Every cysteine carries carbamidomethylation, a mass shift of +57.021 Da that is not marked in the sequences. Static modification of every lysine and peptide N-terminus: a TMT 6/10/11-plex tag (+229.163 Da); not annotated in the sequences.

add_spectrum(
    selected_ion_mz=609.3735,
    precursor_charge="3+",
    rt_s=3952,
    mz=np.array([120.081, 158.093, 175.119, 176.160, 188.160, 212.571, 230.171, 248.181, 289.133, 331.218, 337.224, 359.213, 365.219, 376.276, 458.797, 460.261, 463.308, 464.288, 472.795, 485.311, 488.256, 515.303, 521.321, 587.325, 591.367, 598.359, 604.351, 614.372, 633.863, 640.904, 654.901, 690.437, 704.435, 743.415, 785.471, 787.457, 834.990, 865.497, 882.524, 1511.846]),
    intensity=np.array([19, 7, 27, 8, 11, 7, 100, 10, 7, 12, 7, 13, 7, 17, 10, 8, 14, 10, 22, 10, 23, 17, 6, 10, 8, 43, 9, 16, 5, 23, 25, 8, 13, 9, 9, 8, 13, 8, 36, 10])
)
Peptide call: EEVKPPGIVIMR
Probability: 0.99
Close rivals: -
Modifications: only the fixed ones; Elemental formula: C77[13C]8H146N18[15N]2O21S; Calculated mass: 1825.0901 Da; Precursor error: +4.7 ppm; Matched intensity: 64%; Cleavages seen: 9 of 11; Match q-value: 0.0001; Taxon: Mus musculus; Order taken from the database: P6-G7, I10-M11
Fragment annotation: 158.093 is y1-NH3 | 175.119 is y1 | 230.171 is cleaved tag | 289.133 is y2-NH3 | 331.218 is a1 | 359.213 is b1 | 365.219 is int PPGI | 460.261 is a2 | 464.288 is int PPGIV | 472.795 is b4²⁺ | 488.256 is b2 | 521.321 is b5²⁺ | 587.325 is b3 | 598.359 is b7²⁺ | 614.372 is y5-NH3 | 654.901 is b8²⁺ | 704.435 is b9²⁺ | 785.471 is y7 | 865.497 is y8-NH3 | 882.524 is y8

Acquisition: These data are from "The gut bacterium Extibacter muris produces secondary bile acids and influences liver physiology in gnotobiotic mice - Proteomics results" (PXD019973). The specimen is from Mus musculus. Sample conditions: material: liver. enzyme=trypsin. What were the spectra measured on? Q Exactive HF.